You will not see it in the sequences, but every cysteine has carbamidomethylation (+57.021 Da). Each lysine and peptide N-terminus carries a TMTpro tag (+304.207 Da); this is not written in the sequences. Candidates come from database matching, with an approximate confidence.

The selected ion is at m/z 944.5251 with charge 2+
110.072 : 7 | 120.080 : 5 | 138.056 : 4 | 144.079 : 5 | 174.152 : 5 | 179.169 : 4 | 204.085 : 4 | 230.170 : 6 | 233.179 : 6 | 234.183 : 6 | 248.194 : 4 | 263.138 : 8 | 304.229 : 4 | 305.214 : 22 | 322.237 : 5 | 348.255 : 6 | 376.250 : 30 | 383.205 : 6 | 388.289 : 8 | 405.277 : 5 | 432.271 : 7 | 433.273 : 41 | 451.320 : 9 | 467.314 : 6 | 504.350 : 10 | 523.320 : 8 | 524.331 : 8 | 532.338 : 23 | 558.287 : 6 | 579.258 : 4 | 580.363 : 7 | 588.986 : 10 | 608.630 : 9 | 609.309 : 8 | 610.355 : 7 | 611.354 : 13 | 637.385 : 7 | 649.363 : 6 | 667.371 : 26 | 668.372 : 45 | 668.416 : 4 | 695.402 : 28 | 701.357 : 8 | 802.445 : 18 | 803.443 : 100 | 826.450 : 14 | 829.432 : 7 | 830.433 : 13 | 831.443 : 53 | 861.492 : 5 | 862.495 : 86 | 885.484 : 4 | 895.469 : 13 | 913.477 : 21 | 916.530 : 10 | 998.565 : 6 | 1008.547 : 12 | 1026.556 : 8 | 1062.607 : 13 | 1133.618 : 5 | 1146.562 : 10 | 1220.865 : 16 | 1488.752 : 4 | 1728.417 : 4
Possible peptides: {"QVYMSLPQGEK": "very high"}
Mods: only the fixed ones
Molecular formula: C72[13C]14H140N16[15N]4O24S
Explained intensity: 38%
Bonds covered: 9 of 10
From protein: Glutamine synthetase (GLUL, P15104)
Protein positions: 15-25
Observed mass: 1887.036 Da
Peak identities: y5 = 862.50; b1 = 433.27; b3 = 695.40; b2 = 532.34; whole tag = 305.21; b5 = 913.48; b4 = 826.45; b5-H2O = 895.47; y7 = 1062.61; b6-H2O = 1008.55; a2 = 504.35; y1 = 451.32; b6 = 1026.56; y3 = 637.39; y2 = 580.36; a6 = 998.57; a1 = 405.28; a5 = 885.48

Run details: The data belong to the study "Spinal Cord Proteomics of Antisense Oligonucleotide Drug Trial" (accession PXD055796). This one is from Homo sapiens. Conditions of this sample: run type: fraction series; material: spinal cord tissue; extract: high-pH reversed-phase peptide fraction; fraction: 06. Proteins were cut into peptides with trypsin. The instrument was Orbitrap Astral, and the fragmentation method was HCD.